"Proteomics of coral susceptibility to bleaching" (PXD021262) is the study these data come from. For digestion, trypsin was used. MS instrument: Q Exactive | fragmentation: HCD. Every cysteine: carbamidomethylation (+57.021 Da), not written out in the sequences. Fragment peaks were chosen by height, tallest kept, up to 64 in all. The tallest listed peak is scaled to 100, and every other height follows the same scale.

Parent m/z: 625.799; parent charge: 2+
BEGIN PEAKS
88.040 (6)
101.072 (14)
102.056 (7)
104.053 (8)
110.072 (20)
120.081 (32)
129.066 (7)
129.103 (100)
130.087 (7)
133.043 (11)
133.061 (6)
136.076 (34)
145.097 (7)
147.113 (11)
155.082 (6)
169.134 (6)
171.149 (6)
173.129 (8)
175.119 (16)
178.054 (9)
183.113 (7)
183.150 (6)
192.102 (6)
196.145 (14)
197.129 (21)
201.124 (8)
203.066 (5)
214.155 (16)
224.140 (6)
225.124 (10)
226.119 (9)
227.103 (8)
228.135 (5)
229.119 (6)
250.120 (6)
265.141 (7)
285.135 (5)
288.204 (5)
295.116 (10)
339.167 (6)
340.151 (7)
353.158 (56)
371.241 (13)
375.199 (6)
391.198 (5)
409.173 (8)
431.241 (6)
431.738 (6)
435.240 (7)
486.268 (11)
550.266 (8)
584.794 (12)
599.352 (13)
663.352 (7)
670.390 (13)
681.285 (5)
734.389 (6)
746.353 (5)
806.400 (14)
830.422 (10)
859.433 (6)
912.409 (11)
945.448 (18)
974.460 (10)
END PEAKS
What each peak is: 175.12 (y1) | 435.24 (y3) | 550.27 (y4) | 663.35 (y5) | 734.39 (y6) | 371.24 (y3-CH4SO) | 486.27 (y4-CH4SO) | 599.35 (y5-CH4SO) | 670.39 (y6-CH4SO) | 830.42 (y7-CH4SO) | 945.45 (y8-CH4SO) | 224.14 (b2-H2O) | 225.12 (b2-NH3) | 339.17 (b3-H2O) | 340.15 (b3-NH3) | 912.41 (b8-NH3) | 101.07 (a1) | 214.16 (a2) | 88.04 (imm D) | 104.05 (imm M) | 133.04 (imm C(cam))
Best candidate: QLDCALDLM(ox)R
Est. probability: 90%
Runners-up: n/a
Monoisotopic mass: 1249.5795 Da | Explained intensity: 29% | Backbone bonds with an ion: 5 of 9 | Neutral mass: 1249.583 Da | Cleavage: one end was not made by the enzyme